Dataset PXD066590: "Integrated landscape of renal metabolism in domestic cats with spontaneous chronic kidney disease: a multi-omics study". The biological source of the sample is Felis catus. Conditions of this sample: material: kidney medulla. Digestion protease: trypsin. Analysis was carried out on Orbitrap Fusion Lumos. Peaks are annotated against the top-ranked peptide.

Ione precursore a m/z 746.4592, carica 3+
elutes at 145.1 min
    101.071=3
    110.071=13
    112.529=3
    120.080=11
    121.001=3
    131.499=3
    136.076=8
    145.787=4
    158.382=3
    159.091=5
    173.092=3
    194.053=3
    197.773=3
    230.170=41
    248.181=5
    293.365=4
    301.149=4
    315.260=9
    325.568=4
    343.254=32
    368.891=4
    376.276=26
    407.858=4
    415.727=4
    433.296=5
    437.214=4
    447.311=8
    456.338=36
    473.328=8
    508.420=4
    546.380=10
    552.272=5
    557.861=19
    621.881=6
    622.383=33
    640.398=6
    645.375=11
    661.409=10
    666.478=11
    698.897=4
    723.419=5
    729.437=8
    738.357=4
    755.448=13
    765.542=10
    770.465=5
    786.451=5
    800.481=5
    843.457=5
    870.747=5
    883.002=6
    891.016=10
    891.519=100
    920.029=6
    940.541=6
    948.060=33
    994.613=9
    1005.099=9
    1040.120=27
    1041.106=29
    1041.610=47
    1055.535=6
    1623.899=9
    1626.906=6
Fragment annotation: y1 +K(+229.16) = 376.276, y2 +A = 447.311, y3 +V = 546.380, y4 +D = 661.409, y8(2+) = 557.861, y9(2+) +E = 622.383, y12(2+) +VND = 786.451, y14(2+) +PL = 891.519, y15(2+) +L = 948.060, b1 +(+229.16)-L = 343.254, b2 +L = 456.338, b4 +PL = 666.478, b5 +V = 765.542, b7 +ND = 994.613, y5-17 = 800.481, y14-17(2+) = 883.002, a1 = 315.260, intact tag = 230.170
Rank 1: (+229.16)-LLPLVNDEALIRDVAK(+229.16)
Confidence: 99%
PTMs: a TMT 6/10/11-plex tag on the N-terminus and a TMT 6/10/11-plex tag on K16
Chemical formula: C96[13C]8H179N23[15N]2O28
Precursor mass error: -0.1 ppm
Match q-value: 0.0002
Protein's organism: Felis catus
Measured neutral mass: 2236.356 Da